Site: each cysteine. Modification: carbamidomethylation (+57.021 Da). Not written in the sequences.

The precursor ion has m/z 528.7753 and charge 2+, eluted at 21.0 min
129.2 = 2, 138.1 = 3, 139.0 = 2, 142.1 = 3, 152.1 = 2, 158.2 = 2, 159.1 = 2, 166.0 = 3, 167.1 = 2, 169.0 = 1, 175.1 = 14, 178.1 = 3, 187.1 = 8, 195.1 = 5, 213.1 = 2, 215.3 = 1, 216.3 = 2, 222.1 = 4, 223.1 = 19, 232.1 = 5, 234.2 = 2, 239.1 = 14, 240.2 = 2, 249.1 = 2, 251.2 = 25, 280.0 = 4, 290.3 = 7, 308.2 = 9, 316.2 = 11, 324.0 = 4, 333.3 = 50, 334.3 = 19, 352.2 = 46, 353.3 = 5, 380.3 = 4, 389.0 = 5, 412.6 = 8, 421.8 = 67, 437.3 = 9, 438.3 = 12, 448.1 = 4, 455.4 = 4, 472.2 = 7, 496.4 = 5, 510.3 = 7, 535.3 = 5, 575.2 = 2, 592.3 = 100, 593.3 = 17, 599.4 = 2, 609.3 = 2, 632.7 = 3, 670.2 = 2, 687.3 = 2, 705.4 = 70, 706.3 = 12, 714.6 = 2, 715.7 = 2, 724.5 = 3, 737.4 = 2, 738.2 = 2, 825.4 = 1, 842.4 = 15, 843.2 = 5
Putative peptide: LTHLGSDTGR (0.99)
Elemental formula: C43H73N15O16
Calculated monoisotopic mass: 1055.5360 Da
Precursor error: +0.1 ppm
Bonds covered: 9 of 9
Peak identities:
- 175.1: y1 +R
- 232.1: y2 +G
- 333.3: y3 +T
- 448.1: y4 +D
- 535.3: y5 +S
- 592.3: y6 +G
- 705.4: y7 +L
- 842.4: y8 +H
- 421.8: y8++
- 472.2: y9++ +T
- 352.2: b3 +LTH
- 609.3: b6 +LGS
- 724.5: b7 +D
- 158.2: y1-NH3
- 316.2: y3-NH3
- 575.2: y6-NH3
- 187.1: a2
- 437.3: a4
- 593.3: y6 iso1
- 843.2: y8 iso1

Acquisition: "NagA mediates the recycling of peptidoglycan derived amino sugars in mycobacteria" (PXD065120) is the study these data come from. In terms of species, the sample is from Mycolicibacterium smegmatis. Sample details: material: whole cells; medium: Middlebrook 7H9; time: mid-exponential phase (OD600 0.8); genotype: wild type. The proteins underwent trypsin digestion. Acquisition was done on Orbitrap Fusion. Fragments were measured at unit resolution, so match them within 0.5 m/z.